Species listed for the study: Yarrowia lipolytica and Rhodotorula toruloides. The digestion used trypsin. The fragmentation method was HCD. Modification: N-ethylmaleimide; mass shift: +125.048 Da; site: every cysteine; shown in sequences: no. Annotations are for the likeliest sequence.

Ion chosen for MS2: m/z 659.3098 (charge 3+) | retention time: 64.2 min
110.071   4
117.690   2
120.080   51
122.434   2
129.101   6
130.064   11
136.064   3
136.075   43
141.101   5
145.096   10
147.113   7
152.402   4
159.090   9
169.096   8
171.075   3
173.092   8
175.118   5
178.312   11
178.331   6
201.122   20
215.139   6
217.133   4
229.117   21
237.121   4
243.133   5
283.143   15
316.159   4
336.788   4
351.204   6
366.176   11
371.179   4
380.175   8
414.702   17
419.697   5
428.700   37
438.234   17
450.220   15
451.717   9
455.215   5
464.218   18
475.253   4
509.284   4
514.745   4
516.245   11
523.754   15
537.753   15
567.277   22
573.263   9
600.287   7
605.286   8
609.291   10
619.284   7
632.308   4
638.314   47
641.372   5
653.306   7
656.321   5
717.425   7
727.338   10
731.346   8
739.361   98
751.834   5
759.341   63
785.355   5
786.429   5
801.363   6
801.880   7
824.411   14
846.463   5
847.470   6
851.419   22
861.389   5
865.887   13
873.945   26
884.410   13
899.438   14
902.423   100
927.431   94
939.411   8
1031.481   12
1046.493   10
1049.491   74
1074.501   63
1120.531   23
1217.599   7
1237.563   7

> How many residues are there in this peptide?
17 residues.

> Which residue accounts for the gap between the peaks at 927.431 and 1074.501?
Observed 147.070, residue mass 147.068, matched to phenylalanine (F).

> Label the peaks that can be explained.
147.113 = y1 +K; 351.204 = y3 +GF; 438.234 = y4 +S; 567.277 = y5 +E; 638.314 = y6 +A; 739.361 = y7 +T; 902.423 = y8 +Y; 451.717 = y8²⁺; 1049.491 = y9 +F; 1120.531 = y10 +A; 609.291 = y11²⁺ +P; 173.092 = b2 +TA; 573.263 = b5 +DRE; 759.341 = b6 +W; 380.175 = b6²⁺; 428.700 = b7²⁺ +P; 927.431 = b8 +A; 464.218 = b8²⁺; 1074.501 = b9 +F; 537.753 = b9²⁺; 1237.563 = b10 +Y; 619.284 = b10²⁺; 129.101 = y1-H2O; 884.410 = y8-H2O; 1031.481 = y9-H2O; 516.245 = y9-H2O²⁺; 600.287 = y11-H2O²⁺; 419.697 = b7-H2O²⁺; 455.215 = b8-H2O²⁺; 145.096 = a2; 731.346 = a6; 899.438 = a8; 653.306 = parent-H2O³⁺; 141.101 = internal PA-CO; 169.096 = internal PA; 120.080 = Imm-F; 136.075 = Imm-Y; 159.090 = Imm-W

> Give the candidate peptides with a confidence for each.
- TADREWPAFYTAESGFK: confident